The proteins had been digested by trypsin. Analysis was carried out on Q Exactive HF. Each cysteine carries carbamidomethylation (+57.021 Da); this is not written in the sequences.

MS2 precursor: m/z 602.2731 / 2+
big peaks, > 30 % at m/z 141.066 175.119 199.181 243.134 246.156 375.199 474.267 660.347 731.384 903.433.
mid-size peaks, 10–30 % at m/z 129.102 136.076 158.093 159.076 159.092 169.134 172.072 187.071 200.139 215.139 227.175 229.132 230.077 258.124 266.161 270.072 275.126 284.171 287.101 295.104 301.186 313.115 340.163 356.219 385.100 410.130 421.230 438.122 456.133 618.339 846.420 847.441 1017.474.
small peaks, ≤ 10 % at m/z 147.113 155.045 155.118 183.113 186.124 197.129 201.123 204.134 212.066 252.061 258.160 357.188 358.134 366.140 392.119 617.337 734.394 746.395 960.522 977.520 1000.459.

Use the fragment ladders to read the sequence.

The uncharged mass of the precursor at m/z 602.2731 (2+) is 1202.532 Da.

Stepping through the y ions from the C-terminus, beginning from water plus a proton (19.018):
y1 175.119: +156.101 = R
y2 246.156: +71.037 = A
y3 375.199: +129.043 = E
y4 474.267: +99.068 = V
y5 660.347: +186.080 = W
y6 731.384: +71.037 = A
y8 903.433: +172.049 = a gap that could be D + G
y9 1017.474: +114.041 = N
Gap from the last y ion to MH+: 186.06 = a gap that could be W, or A + D, or E + G

b ladder (N-terminus first), start = proton (1.007):
b 187.071: +186.064 = a gap that could be W, or A + D, or E + G
b 358.134: +171.063 = a gap that could be G + N

The complement of y 903.433 lies 57.02 from b 358.134: G
The complement of y 731.384 lies 115.03 from b 358.134: D

Reading, N- to C-terminus: [gap 186.064]NGDAWVEAR (unresolved stretches are given as masses).

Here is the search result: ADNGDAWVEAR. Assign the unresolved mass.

The gap of 186.064 is AD, calculated 186.064.
The whole peptide comes to 1202.532 Da, against 1202.532 measured.

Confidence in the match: 0.99
Explained peaks: 175.119 y1; 246.156 y2; 375.199 y3; 474.267 y4; 660.347 y5; 731.384 y6; 903.433 y8; 1017.474 y9; 187.071 b2; 358.134 b4; 158.093 y1-NH3; 229.132 y2-NH3; 357.188 y3-H2O; 456.133 b5-NH3; 159.076 a2; 172.072 internal-NG; 230.077 internal-DN; 258.124 internal-AW; 287.101 internal-DNG; 159.092 Imm-W